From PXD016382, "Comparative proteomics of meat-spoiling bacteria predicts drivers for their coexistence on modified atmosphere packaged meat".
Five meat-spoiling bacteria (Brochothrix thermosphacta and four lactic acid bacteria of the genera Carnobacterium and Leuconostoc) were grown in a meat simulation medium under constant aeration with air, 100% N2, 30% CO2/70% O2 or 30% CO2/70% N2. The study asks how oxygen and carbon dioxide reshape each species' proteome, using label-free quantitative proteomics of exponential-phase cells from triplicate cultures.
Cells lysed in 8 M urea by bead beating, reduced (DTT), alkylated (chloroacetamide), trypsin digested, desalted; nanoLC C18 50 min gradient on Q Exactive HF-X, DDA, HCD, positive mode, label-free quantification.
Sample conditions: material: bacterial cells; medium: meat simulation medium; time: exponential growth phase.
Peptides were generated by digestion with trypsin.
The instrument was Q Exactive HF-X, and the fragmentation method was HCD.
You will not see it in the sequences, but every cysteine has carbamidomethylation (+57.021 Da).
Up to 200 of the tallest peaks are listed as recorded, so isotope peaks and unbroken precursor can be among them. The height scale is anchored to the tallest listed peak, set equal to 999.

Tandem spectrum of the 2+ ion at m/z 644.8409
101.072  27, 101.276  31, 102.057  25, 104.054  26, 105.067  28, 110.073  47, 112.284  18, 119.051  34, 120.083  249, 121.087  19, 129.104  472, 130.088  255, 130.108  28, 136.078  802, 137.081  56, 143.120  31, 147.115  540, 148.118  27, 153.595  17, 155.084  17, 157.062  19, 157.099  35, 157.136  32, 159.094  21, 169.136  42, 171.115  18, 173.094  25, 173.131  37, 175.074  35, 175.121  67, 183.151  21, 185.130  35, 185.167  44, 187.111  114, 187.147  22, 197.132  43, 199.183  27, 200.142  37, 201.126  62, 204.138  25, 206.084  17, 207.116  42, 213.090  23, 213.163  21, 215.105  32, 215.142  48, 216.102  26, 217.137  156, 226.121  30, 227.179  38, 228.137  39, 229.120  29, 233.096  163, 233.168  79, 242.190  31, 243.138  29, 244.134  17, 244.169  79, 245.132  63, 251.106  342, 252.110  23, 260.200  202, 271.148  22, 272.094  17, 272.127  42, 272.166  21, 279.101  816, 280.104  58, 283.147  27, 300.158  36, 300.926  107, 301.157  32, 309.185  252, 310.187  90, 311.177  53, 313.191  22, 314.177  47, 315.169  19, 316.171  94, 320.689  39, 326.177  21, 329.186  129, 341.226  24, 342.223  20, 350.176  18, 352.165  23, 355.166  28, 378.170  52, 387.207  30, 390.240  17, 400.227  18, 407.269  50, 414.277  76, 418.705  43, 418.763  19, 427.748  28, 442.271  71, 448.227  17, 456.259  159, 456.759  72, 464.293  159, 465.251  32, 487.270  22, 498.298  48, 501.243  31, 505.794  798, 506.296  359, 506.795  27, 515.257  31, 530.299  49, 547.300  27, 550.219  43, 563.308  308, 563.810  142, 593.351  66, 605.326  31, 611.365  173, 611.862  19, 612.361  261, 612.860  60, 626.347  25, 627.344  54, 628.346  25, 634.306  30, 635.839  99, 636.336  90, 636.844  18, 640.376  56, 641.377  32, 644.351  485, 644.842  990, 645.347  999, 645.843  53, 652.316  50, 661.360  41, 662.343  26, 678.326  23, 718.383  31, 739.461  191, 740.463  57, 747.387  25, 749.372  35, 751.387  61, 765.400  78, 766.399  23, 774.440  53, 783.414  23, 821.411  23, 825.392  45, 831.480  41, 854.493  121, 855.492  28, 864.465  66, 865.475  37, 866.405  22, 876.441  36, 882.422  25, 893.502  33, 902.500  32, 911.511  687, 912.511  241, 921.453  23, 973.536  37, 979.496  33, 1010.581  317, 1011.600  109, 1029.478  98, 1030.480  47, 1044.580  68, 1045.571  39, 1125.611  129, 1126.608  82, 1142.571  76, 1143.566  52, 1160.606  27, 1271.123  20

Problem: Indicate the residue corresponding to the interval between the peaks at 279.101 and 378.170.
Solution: The spacing comes out at 99.069. That corresponds to valine (V), residue mass 99.068.

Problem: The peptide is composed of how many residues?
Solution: Its length is 11 residues.

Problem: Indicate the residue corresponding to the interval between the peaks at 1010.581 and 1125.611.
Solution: The observed gap, 115.030, agrees with the residue mass of aspartate (D), 115.027.

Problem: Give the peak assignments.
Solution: y1 (147.115); y2 (260.200); y3 (407.269); y4 (464.293); y5 (611.365); y6 (739.461); y7 (854.493); y7++ (427.748); y8 (911.511); y8++ (456.259); y9 (1010.581); y9++ (505.794); y10 (1125.611); y10++ (563.308); b2 (279.101); b3 (378.170); b5 (550.219); b7 (825.392); b9 (1029.478); b10 (1142.571); y1-H2O (129.104); y1-NH3 (130.088); y2-H2O (242.190); y3-NH3 (390.240); y8-H2O (893.502); a2 (251.106); a3 (350.176); parent-H2O++ (635.839); parent++ (644.842); internal VG (157.099); internal DV-CO (187.111); internal DV (215.105); internal DK (244.134); internal DVG (272.127); internal GDK (301.157); internal VGDK (400.227); internal GDKF (448.227); F immonium (120.083); Y immonium (136.078); F immonium isotope (121.087); y1-H2O isotope (130.108); Y immonium isotope (137.081); y1 isotope (148.118); a2 isotope (252.110); b2 isotope (280.104); y8++ isotope (456.759); y9++ isotope (506.296); y9++ 2nd isotope (506.795); y10++ isotope (563.810); parent-H2O++ isotope (636.336); parent++ isotope (645.347); parent++ 2nd isotope (645.843); y6 isotope (740.463); y7 isotope (855.492); y8 isotope (912.511); b9 isotope (1030.480); y10 isotope (1126.608); b10 isotope (1143.566)

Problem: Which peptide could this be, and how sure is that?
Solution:
1. YDVGDKFGFLK, 0.99

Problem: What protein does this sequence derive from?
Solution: UTP--glucose-1-phosphate uridylyltransferase (galU, A0A2R7ZYQ2, Carnobacterium divergens), residues 253 to 263 (shared; other genes: 1).